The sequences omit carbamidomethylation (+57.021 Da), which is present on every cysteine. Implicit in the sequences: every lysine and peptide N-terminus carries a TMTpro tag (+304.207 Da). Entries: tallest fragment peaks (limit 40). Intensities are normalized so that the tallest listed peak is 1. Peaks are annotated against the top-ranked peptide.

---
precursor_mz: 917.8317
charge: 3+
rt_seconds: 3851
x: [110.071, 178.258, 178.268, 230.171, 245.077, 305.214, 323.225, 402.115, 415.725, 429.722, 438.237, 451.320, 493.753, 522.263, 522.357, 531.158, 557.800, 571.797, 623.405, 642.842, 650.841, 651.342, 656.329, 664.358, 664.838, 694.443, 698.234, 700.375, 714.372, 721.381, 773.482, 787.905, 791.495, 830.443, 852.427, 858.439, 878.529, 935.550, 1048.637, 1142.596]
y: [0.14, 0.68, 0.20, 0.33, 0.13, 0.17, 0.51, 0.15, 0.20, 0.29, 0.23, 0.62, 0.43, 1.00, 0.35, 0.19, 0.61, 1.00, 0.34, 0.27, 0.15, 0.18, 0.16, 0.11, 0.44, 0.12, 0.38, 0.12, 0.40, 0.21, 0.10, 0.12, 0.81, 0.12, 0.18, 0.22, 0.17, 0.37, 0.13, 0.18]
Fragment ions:
ion	m/z
H immonium	110.071
whole tag	305.214
b6 2+	429.722
y1	451.320
b7 2+	493.753
b8 2+	522.263
y2	522.357
b9 2+	571.797
y3	623.405
b10-NH3 2+	656.329
b4	664.358
b10 2+	664.838
y4	694.443
b11 2+	714.372
b5	721.381
y5-H2O	773.482
b12 2+	787.905
y5	791.495
a6	830.443
b13 2+	852.427
b6	858.439
y6	878.529
y7	935.550
y8	1048.637
b9	1142.596
Candidate sequences: {"SSNAGHQGVWVFEIGSPATAK": "very strong"}
Molecular formula: C111[13C]14H193N29[15N]4O36
Calculated mass: 2750.4637 Da
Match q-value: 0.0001
Protein match: Nidogen-1 (Nid1, P10493)
Species: Mus musculus
Measured neutral mass: 2750.473 Da
Order not shown by the fragments: S1-A4

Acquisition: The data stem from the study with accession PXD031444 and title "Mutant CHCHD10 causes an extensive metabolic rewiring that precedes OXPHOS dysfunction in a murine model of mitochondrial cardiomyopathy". Biological source: Mus musculus. The sample: material: heart. The digesting enzyme was trypsin. Measured on Orbitrap Fusion Lumos (HCD).